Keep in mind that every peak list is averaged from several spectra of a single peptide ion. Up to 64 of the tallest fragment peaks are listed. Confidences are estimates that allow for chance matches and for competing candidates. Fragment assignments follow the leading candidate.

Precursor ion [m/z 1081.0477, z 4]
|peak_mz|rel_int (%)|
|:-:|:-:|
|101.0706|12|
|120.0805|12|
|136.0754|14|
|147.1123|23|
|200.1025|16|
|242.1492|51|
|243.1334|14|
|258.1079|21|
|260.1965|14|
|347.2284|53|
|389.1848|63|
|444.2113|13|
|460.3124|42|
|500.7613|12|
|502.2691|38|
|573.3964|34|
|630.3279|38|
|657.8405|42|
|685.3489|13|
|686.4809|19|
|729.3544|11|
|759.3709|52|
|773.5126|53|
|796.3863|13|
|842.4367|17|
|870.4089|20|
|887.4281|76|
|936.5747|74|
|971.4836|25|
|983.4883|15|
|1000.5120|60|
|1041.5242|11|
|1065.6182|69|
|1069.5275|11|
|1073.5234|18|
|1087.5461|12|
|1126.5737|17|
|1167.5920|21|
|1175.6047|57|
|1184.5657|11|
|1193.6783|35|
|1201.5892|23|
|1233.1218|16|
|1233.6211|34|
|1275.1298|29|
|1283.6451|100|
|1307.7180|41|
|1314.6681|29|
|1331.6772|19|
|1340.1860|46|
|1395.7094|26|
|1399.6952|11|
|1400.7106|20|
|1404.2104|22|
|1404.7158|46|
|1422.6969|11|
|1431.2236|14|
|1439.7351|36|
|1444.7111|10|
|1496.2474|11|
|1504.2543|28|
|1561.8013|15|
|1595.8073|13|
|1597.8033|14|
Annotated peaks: y1 (147.11); y2 (260.20); y3 (347.23); y4 (460.31); y5 (573.40); y6 (686.48); y7 (773.51); y8 (936.57); y9 (1065.62); y10 (1193.68); y11 (1307.72); y13 (1595.81); y19^2 (1175.60); y20^2 (1233.12); y21^2 (1283.65); y22^2 (1340.19); y23^2 (1404.21); y24^2 (1439.74); y25^2 (1504.25); b2 (242.15); b3 (389.18); b4 (502.27); b5 (630.33); b6 (759.37); b7 (887.43); b8 (1000.51); b9 (1087.55); b10 (1201.59); b11 (1314.67); y21-NH3^2 (1275.13); y22-NH3^2 (1331.68); y23-NH3^2 (1395.71); y24-NH3^2 (1431.22); b7-NH3 (870.41); b8-NH3 (983.49); b9-H2O (1069.53); b10-NH3 (1184.57); b21-H2O^2 (1233.62); internal-AQ (200.10); internal-LE (243.13); internal-QE (258.11); internal-SNLE (444.21); immonium Q (101.07); immonium Y (136.08); y23^2 13C (1404.72)
What it could be:
- LQM(ox)IQEQISNLEAQITDVRQEIEC(cam)QNQEYSLLLSIK - 99%
Molecular formula: C184H306N50O65S2
Theoretical neutral mass: 4320.1618 Da
Share of listed intensity explained: 83%
Bond coverage: 28 of 35
From protein: Keratin, type I cytoskeletal 9 (KRT9, P35527)
Order taken from the database: L1-Q2, V18-E23, C24-Q25

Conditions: This one is from Homo sapiens. Precursors were fragmented using HCD.